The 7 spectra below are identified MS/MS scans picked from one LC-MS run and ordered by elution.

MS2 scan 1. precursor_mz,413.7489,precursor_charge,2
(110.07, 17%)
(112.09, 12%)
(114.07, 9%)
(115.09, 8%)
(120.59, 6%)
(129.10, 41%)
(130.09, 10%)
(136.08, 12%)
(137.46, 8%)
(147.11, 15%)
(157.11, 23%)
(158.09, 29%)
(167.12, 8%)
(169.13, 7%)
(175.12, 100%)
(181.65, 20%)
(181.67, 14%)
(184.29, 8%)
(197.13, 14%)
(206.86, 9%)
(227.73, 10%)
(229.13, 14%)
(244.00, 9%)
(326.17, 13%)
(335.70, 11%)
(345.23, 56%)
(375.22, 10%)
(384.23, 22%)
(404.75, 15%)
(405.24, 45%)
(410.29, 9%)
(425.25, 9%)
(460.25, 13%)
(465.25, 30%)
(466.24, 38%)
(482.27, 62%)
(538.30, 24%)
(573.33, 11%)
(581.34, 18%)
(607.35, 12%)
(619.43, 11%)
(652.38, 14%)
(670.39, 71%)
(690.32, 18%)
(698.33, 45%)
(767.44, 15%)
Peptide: RPIDVAR
Estimated confidence: fairly confident
Mods: none
Ions assigned:
112.09	immonium R-NH3
157.11	y1-H2O
158.09	y1-NH3
175.12	y1
229.13	y2-NH3
326.17	internal PID
335.70	y6^2+
345.23	y3
404.75	prec-H2O^2+
405.24	prec-NH3^2+
460.25	y4
465.25	b4-NH3
482.27	b4
573.33	y5
581.34	b5
652.38	b6
670.39	y6

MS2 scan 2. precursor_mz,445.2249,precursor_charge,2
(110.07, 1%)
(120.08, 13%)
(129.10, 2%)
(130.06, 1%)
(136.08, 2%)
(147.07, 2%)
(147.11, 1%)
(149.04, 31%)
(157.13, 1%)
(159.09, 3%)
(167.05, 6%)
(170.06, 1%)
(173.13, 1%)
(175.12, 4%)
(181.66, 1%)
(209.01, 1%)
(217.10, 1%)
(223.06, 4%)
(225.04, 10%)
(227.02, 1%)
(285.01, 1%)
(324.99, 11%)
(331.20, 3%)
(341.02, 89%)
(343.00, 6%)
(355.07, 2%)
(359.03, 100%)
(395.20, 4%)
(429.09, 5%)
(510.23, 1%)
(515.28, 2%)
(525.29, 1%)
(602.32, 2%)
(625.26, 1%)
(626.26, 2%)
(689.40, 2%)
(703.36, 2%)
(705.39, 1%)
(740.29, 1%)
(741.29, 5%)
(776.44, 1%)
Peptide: WTSPSPSK
Estimated confidence: fairly confident
Mods: none; From protein: Putative cytochrome P450 126 (cyp126, P9WPN9)
Ions assigned:
129.10	y1-H2O
147.11	y1
159.09	immonium W
331.20	y3
515.28	y5
602.32	y6
703.36	y7
Likely co-fragmented peptide: FDDDYGR [z=2] - y1 175.12, y3 395.20, y4 510.23, y5 625.26, y6 740.29

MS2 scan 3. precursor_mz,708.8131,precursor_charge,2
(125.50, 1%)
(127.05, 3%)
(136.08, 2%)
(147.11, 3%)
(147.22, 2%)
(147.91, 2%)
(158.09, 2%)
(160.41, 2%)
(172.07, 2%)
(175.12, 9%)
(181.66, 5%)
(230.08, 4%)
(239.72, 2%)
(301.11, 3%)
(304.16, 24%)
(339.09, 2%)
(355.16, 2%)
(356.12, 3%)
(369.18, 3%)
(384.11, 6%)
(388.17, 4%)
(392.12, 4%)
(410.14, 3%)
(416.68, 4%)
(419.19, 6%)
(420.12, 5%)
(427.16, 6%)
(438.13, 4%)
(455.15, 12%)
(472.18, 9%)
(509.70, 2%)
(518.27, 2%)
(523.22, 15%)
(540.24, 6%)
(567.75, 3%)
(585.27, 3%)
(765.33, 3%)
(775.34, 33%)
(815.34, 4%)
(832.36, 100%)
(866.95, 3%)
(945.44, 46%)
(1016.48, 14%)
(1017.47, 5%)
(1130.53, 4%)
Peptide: GNDNALGPC(cam)VDER
Estimated confidence: confident
Mods: carbamidomethylation on C9; From protein: N-acetylmuramoyl-L-alanine amidase Rv3717 (Rv3717, I6Y4D2)
Ions assigned:
158.09	y1-NH3
172.07	b2
175.12	y1
230.08	internal ND
301.11	internal DNA
304.16	y2
384.11	b4-NH3
388.17	y6^2+
416.68	y7^2+
419.19	y3
455.15	b5-NH3
472.18	b5
775.34	y6
815.34	y7-NH3
832.36	y7
945.44	y8
1016.48	y9
1130.53	y10

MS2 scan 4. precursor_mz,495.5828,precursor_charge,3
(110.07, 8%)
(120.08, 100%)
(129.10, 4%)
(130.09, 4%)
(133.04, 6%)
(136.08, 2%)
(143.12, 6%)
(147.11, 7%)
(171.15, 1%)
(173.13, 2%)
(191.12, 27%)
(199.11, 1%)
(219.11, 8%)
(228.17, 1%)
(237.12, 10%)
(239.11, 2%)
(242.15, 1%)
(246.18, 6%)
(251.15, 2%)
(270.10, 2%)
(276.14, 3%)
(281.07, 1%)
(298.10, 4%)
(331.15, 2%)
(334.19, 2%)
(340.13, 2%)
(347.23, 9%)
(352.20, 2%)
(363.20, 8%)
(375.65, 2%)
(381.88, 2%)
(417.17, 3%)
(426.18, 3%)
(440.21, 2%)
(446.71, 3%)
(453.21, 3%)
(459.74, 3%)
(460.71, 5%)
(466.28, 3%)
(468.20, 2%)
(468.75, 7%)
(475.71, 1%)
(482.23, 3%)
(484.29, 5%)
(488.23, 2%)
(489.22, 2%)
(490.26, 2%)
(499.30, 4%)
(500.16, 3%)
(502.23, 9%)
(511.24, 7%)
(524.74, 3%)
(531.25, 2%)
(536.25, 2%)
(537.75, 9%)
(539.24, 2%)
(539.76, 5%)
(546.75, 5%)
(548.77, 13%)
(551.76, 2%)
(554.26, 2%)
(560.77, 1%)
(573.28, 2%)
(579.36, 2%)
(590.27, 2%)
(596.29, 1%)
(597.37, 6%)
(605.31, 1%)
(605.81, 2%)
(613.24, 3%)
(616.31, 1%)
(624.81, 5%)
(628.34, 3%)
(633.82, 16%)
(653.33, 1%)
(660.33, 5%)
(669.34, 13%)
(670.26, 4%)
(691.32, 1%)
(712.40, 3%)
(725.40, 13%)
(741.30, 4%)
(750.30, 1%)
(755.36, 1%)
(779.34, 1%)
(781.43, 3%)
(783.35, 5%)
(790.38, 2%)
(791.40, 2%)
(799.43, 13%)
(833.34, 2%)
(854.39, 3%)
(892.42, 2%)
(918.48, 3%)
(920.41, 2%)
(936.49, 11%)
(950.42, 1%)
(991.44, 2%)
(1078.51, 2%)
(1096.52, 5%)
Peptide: FAGIC(cam)HSDIHTVK
Estimated confidence: confident
Mods: carbamidomethylation on C5; From protein: NADP-dependent alcohol dehydrogenase C (adhC, P9WQC5)
Ions assigned:
110.07	immonium H
120.08	immonium F
129.10	y1-H2O
130.09	y1-NH3
133.04	immonium C(cam)
147.11	y1
191.12	a2
219.11	b2
228.17	y2-H2O
239.11	internal HT
242.15	internal AGI
246.18	y2
251.15	internal IH
270.10	internal C(cam)H-CO
276.14	b3
298.10	internal C(cam)H
331.15	internal GIC(cam)
334.19	internal IHT-H2O
340.13	internal HSD
347.23	y3
352.20	internal IHT
453.21	internal HSDI
459.74	y8-H2O^2+
466.28	y4-H2O
468.20	internal GIC(cam)H
468.75	y8^2+
484.29	y4
500.16	internal C(cam)HSD
539.76	y9-H2O^2+
548.77	y9^2+
579.36	y5-H2O
597.37	y5
605.31	y10^2+
605.81	y10^2+ 13C
624.81	y11-H2O^2+
633.82	y11^2+
660.33	y12-H2O^2+
669.34	y12^2+
712.40	y6
781.43	y7-H2O
799.43	y7
918.48	y8-H2O
936.49	y8
1078.51	y9-H2O
1096.52	y9

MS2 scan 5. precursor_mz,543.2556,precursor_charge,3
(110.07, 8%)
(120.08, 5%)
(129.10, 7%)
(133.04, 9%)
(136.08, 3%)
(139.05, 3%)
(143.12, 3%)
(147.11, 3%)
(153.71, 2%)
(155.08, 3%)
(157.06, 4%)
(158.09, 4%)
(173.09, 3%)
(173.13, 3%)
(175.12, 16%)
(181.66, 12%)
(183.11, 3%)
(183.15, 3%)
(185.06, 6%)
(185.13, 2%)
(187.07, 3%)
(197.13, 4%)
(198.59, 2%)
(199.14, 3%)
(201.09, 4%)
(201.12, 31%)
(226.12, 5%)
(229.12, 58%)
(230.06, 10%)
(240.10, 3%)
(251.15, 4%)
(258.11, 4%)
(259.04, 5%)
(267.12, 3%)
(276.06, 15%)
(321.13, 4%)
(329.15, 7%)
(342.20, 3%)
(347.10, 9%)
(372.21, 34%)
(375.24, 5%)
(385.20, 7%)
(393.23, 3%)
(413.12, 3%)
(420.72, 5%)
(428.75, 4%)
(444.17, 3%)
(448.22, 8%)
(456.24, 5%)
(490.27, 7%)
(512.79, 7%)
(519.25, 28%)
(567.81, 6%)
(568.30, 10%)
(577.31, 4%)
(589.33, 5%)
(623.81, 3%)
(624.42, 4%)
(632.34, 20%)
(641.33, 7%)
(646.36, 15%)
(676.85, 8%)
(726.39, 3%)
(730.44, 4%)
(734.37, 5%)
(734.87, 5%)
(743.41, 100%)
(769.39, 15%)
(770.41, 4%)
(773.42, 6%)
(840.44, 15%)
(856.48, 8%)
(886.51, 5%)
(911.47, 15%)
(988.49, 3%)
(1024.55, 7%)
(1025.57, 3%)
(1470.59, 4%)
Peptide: C(cam)DAEQLAAHLAGTDR
Estimated confidence: confident
Mods: carbamidomethylation on C1; From protein: Release factor glutamine methyltransferase (prmC, P9WHV3)
Ions assigned:
110.07	immonium H
133.04	a1
158.09	y1-NH3
175.12	y1
276.06	b2
329.15	internal AEQ
347.10	b3
385.20	y7^2+
420.72	y8^2+
448.22	y4
456.24	y9^2+
512.79	y10^2+
519.25	y5
567.81	y11-H2O^2+
568.30	y11-NH3^2+
632.34	y6
641.33	y12^2+
676.85	y13^2+
734.37	y14^2+
734.87	y14^2+ 13C
769.39	y7
840.44	y8
911.47	y9
1024.55	y10
Likely co-fragmented peptide: VEIPGVDTVR [z=2] - b2 229.12, b3 342.20, y3 375.24, y4 490.27, y5 589.33, y6 646.36, y7 743.41

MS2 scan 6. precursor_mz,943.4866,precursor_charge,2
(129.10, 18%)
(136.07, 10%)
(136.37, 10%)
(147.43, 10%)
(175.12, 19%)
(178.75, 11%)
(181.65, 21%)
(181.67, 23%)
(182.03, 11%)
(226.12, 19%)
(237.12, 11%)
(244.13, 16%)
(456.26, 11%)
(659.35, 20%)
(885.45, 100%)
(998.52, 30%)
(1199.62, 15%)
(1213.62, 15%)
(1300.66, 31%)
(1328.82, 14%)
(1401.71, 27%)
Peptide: GVSVAATSNTLPEQLGEGR
Estimated confidence: fairly confident
Mods: none; From protein: Cell division protein ZapE (Rv2670c, I6Y1G3)
Ions assigned:
129.10	a2
175.12	y1
226.12	b3-H2O
244.13	b3
659.35	y6
885.45	y8
998.52	y9
1213.62	y11
1300.66	y12
1401.71	y13

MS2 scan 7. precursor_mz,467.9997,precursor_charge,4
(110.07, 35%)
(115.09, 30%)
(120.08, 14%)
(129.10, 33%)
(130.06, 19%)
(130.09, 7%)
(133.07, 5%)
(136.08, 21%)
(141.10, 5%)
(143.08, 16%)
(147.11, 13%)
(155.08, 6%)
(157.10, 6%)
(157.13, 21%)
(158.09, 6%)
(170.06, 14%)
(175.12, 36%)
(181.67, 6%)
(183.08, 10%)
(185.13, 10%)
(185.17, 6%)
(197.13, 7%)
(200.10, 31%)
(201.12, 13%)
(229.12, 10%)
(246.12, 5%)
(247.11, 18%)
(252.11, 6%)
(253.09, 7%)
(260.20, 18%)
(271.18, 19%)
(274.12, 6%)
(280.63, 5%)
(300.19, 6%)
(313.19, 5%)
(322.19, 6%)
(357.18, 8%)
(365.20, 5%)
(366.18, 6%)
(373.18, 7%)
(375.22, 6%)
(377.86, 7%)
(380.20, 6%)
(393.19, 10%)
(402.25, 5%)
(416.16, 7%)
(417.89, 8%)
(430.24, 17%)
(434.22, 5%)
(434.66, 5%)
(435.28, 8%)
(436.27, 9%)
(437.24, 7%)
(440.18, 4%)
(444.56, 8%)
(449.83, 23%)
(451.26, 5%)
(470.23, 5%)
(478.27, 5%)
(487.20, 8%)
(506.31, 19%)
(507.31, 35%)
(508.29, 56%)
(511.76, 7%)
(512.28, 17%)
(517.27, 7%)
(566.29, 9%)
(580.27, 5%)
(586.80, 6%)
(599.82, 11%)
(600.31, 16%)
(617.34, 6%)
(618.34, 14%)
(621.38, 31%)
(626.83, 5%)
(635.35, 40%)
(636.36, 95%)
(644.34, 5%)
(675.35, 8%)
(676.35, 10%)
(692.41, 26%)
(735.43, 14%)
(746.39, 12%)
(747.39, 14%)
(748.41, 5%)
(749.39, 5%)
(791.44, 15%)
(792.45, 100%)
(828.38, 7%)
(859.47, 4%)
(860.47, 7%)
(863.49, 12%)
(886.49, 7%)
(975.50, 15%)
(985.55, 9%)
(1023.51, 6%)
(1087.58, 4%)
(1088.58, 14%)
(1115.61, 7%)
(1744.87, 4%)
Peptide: QYVINHEVGHAIGYLR
Estimated confidence: confident
Mods: none; From protein: Conserved protein (Rv3207c, O05859)
Ions assigned:
110.07	immonium H
136.08	immonium Y
158.09	y1-NH3
175.12	y1
271.18	y2-NH3
274.12	b2-H2O
322.19	internal HAI
373.18	b3-H2O
393.19	b10^3+
417.89	y11^3+
451.26	y3
508.29	y4
511.76	b9-H2O^2+
600.31	b5-H2O
617.34	y11-H2O^2+
621.38	y5
692.41	y6
886.49	y8
985.55	y9
1023.51	b9-NH3
Likely co-fragmented peptide: IAQLDLAYHDIK [z=3] - y1 147.11, b2 185.13, y2 260.20, b3 313.19, y3 375.22, y4 512.28, y5 675.35, y6 746.39, y7 859.47, y9 1087.58

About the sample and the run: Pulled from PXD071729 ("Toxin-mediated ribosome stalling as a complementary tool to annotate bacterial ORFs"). In terms of species, the sample is from Mycobacterium tuberculosis H37Rv. Protease for the digest: trypsin. Measurements were performed with Orbitrap Eclipse as the instrument.